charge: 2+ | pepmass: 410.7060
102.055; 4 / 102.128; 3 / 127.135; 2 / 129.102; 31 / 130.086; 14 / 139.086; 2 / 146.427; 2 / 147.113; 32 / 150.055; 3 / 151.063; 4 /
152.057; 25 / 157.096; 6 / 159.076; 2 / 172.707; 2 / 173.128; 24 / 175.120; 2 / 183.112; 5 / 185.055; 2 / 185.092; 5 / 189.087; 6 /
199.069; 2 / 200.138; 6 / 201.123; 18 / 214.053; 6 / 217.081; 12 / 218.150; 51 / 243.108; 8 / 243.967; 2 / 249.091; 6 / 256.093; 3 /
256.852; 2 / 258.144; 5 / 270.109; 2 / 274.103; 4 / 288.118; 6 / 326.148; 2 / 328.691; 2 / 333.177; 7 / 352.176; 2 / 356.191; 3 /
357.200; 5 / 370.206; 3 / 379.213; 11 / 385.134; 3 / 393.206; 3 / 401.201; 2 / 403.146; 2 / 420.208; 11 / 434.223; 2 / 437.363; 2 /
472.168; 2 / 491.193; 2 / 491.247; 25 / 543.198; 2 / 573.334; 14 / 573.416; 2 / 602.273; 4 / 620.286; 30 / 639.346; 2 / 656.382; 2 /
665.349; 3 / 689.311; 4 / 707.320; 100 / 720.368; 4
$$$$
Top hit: ISEASDAK, probability 99%
Mods: none | Share of listed intensity explained: 72% | Cleavages seen: 7 of 7 | Source protein: ATP synthase subunit alpha (atp5fa1, Q08BA1) | Position in protein: 531-538 | Species: Danio rerio | Measured neutral mass: 819.397 Da
Matched peaks: 147.113 (y1) | 218.150 (y2) | 333.177 (y3) | 420.208 (y4) | 491.247 (y5) | 620.286 (y6) | 707.320 (y7) | 201.123 (b2) | 401.201 (b4) | 129.102 (y1-H2O) | 130.086 (y1-NH3) | 200.138 (y2-H2O) | 602.273 (y6-H2O) | 689.311 (y7-H2O) | 183.112 (b2-H2O) | 173.128 (a2) | 159.076 (int. AS) | 189.087 (int. SE-CO) | 199.069 (int. SE-H2O) | 217.081 (int. SE) | 256.093 (int. ASD-H2O) | 270.109 (int. SEA-H2O) | 274.103 (int. ASD) | 288.118 (int. SEA) | 403.146 (int. EASD) | 102.055 (imm E)

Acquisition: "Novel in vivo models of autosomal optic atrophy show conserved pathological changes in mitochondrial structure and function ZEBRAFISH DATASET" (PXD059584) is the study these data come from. Organism(s): Danio rerio. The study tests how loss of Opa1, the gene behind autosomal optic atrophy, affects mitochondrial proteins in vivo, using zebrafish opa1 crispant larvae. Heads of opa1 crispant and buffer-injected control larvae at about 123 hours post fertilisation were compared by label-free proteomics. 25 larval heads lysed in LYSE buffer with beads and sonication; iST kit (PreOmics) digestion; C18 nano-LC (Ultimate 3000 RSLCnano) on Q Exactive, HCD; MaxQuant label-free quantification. Conditions of this sample: material: larval heads. Proteolytic enzyme: trypsin. What were the spectra measured on? Q Exactive. Fragments with a clear isotope pattern were recalculated as singly charged ions.